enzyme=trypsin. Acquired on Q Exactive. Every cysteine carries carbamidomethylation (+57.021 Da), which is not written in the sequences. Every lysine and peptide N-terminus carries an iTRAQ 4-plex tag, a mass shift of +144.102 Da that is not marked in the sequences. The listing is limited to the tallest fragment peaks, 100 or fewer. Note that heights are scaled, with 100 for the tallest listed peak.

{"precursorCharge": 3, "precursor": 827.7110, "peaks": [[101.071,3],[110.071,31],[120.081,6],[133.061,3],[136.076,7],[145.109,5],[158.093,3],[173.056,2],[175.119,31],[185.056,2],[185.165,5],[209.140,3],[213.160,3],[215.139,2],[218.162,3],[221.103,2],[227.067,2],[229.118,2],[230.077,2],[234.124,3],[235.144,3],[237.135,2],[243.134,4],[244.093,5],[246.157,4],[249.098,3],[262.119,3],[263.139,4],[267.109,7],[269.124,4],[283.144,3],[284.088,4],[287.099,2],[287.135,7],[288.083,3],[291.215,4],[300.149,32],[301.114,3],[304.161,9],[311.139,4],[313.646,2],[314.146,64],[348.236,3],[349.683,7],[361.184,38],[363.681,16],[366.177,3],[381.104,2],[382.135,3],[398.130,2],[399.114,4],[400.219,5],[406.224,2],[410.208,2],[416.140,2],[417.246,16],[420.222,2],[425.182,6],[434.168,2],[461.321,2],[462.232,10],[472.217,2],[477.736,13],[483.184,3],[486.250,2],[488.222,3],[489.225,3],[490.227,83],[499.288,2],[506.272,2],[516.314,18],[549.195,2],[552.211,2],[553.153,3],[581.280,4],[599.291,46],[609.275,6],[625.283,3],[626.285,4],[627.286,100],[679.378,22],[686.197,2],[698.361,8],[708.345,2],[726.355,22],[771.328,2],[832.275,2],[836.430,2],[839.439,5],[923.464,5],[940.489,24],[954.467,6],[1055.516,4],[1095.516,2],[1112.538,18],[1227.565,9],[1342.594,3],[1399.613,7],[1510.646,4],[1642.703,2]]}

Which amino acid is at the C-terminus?
Arginine, symbol R.

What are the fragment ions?
* 175.119 = y1
* 304.161 = y2
* 417.246 = y3
* 516.314 = y4
* 679.378 = y5
* 940.489 = y7
* 1055.516 = y8
* 1112.538 = y9
* 1227.565 = y10
* 1342.594 = y11
* 1399.613 = y12
* 1642.703 = y14
* 246.157 = b1
* 361.184 = b2
* 490.227 = b3
* 627.286 = b4
* 314.146 = b4^2+
* 726.355 = b5
* 363.681 = b5^2+
* 839.439 = b6
* 420.222 = b6^2+
* 954.467 = b7
* 477.736 = b7^2+
* 771.328 = b13^2+
* 158.093 = y1-NH3
* 287.135 = y2-NH3
* 400.219 = y3-NH3
* 499.288 = y4-NH3
* 923.464 = y7-NH3
* 1095.516 = y9-NH3
* 1510.646 = y13-NH3
* 472.217 = b3-H2O
* 609.275 = b4-H2O
* 708.345 = b5-H2O
* 218.162 = a1
* 462.232 = a3
* 599.291 = a4
* 698.361 = a5
* 173.056 = int. GD
* 185.165 = int. VI-CO
* 209.140 = int. HV-CO
* 213.160 = int. VI
* 215.139 = int. IE-CO
* 229.118 = int. ID
* 230.077 = int. DN
* 234.124 = int. NF-CO
* 235.144 = int. YV-CO
* 237.135 = int. HV
* 243.134 = int. IE
* 244.093 = int. DQ
* 249.098 = int. EH-H2O
* 262.119 = int. NF
* 263.139 = int. YV
* 267.109 = int. EH
* 283.144 = int. FY-CO
* 287.099 = int. GDN
* 288.083 = int. GDD
* 301.114 = int. DQG
* 311.139 = int. FY
* 366.177 = int. EHV
* 382.135 = int. DEH
* 410.208 = int. FYV
* 416.140 = int. DQGD
* 425.182 = int. NFY
* 434.168 = int. GDNF
* 101.071 = imm Q
* 110.071 = imm H
* 120.081 = imm F
* 136.076 = imm Y
* 145.109 = whole tag

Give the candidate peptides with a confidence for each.
TDEHVIDQGDDGDNFYVIER
Chance of being right: 0.99
Runners-up: nothing close

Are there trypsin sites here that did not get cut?
Zero missed sites.

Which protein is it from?
cAMP-dependent protein kinase type II-alpha regulatory subunit (Prkar2a, P12367), residues 159 to 178.